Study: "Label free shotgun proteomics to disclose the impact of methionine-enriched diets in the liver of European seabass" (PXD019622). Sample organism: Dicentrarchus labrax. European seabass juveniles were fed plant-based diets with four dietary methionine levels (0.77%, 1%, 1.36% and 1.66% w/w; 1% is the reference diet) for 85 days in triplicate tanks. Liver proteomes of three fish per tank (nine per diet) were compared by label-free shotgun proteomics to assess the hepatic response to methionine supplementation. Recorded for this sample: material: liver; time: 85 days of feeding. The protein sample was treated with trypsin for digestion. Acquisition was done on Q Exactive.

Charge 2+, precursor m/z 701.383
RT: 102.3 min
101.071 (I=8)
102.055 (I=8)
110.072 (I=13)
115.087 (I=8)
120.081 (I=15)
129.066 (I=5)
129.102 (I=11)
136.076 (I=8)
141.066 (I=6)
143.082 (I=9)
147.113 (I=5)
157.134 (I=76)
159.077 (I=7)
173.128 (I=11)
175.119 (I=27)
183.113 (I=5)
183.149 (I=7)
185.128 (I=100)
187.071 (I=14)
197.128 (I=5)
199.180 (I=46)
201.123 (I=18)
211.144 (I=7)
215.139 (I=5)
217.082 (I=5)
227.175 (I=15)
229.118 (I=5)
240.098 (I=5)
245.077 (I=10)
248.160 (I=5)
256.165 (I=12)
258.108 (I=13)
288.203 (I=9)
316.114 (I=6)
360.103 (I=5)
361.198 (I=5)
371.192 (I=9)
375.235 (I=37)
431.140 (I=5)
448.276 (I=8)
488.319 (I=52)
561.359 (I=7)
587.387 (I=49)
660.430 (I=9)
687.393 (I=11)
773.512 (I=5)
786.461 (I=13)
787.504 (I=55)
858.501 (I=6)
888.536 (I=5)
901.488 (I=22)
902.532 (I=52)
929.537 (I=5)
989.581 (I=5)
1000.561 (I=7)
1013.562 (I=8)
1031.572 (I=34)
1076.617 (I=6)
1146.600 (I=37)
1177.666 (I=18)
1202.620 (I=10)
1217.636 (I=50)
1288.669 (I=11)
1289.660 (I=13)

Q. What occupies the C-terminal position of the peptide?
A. Arginine, symbol R.

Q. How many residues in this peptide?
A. Residue count: 13.

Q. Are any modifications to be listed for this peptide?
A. No modifications to list.

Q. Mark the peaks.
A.
E immonium 102.055
int. AA-CO 115.087
int. AA 143.082
a2 157.134
int. AD-CO 159.077
int. SL-CO 173.128
y1 175.119
int. SL-H2O 183.113
b2 185.128
int. AD 187.071
int. SL 201.123
int. DE-CO 217.082
int. DE 245.077
b3 256.165
int. AAD 258.108
y2 288.203
int. ADE 316.114
int. DED 360.103
b4 371.192
y3 375.235
int. ADED 431.140
y4 488.319
y5 587.387
y7 787.504
y8 902.532
y9-H2O 1013.562
y9 1031.572
y10 1146.600
y11 1217.636
y12 1288.669

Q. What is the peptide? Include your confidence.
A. LAADEDSLVLSLR
How sure: firm
Next best: none found